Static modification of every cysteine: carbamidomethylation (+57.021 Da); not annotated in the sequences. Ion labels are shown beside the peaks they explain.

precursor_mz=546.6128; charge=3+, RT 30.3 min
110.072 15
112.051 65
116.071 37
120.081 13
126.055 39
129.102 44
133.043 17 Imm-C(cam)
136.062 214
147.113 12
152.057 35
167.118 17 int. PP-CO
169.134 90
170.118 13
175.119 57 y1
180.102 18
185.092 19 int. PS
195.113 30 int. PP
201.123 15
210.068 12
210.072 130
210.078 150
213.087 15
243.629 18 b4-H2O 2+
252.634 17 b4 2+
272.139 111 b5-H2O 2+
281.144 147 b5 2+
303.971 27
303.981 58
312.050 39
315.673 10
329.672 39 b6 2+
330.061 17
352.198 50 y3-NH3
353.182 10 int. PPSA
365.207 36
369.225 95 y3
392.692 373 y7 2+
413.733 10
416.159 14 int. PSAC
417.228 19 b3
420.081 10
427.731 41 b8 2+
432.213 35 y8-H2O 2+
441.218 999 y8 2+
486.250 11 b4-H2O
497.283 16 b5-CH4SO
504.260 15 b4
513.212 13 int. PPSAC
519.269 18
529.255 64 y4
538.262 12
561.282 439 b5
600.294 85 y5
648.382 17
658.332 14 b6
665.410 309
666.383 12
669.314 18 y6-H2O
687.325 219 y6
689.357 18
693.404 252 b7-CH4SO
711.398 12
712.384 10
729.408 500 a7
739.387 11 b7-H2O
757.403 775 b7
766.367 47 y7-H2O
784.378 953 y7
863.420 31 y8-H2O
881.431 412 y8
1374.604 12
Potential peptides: {"RLM(+15.99)SGPVPPSACPPR": "confident"}
Mods: oxidation on M3; Error: -0.7 ppm; Protein's organism: Mus musculus; Precursor neutral mass: 1636.817 Da; Order taken from the database: R1-M3

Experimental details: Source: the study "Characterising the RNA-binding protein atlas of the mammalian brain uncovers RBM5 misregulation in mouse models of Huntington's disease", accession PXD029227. The sample was sourced from Mus musculus. Conditions of this sample: material: brain hemisphere dissociated cells; genotype: wild type (R6/2 littermate); treatment: UV cross-linked (254 nm); extract: oligo(dT) pull-down of RNA-bound peptides; method: Q Exactive HF, C18 nanoLC, DDA. Peptides were generated by digestion with trypsin. Ion dissociation was performed by HCD.